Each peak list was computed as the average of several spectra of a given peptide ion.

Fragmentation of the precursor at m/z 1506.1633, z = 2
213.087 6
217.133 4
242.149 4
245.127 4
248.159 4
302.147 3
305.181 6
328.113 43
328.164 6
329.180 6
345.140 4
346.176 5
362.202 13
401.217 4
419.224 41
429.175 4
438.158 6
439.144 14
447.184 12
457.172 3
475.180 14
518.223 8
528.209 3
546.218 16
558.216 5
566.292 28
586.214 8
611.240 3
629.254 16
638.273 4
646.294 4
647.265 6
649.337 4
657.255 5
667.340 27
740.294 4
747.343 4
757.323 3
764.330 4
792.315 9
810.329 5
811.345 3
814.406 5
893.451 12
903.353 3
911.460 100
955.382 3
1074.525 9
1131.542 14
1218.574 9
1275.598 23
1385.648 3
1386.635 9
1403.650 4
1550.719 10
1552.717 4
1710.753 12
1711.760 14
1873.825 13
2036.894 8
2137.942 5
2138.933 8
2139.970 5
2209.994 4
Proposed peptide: SLQPDDFATYYC(+57.02)FQGSGYPFTFGGGTK
Confidence: confident
Formula: C139H187N31O43S; Calculated mass: 3010.3120 Da; Bonds covered: 19 of 26; Order taken from the database: S1-Q3, P4-A8, T26-K27
Peak annotations: y9 911.460; int(PDD) 328.113; y5 419.224; y6 566.292; y7 667.340; y13 1275.598; int(PDDFA) 546.218; int(PDDF) 475.180; y16 isotope 1711.760; y11 1131.542; y4 362.202; y17 1873.825; y16 1710.753; y9-H2O 893.451; y15 1550.719; y10 1074.525; y12 1218.574; y14-NH3 1386.635; y19 isotope 2138.933; y18 2036.894; int(PD) 213.087; y3 305.181; int(PDDFAT) 647.265; b3 329.180; int(PFT-H2O) 328.164; y8 814.406; int(PFT) 346.176; y19 2nd isotope 2139.970; y19 2137.942; int(PF-CO) 217.133; b6-H2O 638.273; y14 1403.650; int(PF) 245.127; y5-H2O 401.217; y2 248.159; int(LQ) 242.149; y14-H2O 1385.648

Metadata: The data were collected using HCD fragmentation.